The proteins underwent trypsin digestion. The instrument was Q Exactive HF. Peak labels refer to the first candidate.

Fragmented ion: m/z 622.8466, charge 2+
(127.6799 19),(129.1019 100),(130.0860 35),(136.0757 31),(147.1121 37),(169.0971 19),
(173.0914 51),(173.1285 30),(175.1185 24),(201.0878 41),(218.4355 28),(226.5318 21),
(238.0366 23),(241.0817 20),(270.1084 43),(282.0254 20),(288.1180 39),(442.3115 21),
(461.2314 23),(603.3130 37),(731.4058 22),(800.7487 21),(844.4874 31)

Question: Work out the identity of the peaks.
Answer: 147.1121 (y1 +K); 461.2314 (y4 +QGE); 603.3130 (y6 +AA); 731.4058 (y7 +K); 844.4874 (y8 +L); 201.0878 (b2 +AE); 288.1180 (b3 +S); 129.1019 (y1-18); 130.0860 (y1-17); 270.1084 (b3-18); 173.0914 (a2)

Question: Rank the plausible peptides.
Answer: AESLLKAAQGEK (99%)

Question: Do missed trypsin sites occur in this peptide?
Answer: Total missed: 1 (after K6).

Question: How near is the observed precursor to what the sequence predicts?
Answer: Theory gives m/z 622.8459; the error is then +1.1 ppm.

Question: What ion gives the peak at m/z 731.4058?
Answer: Peak at m/z 731.4058, assigned y7: the last 7 residues (KAAQGEK), charge 1+.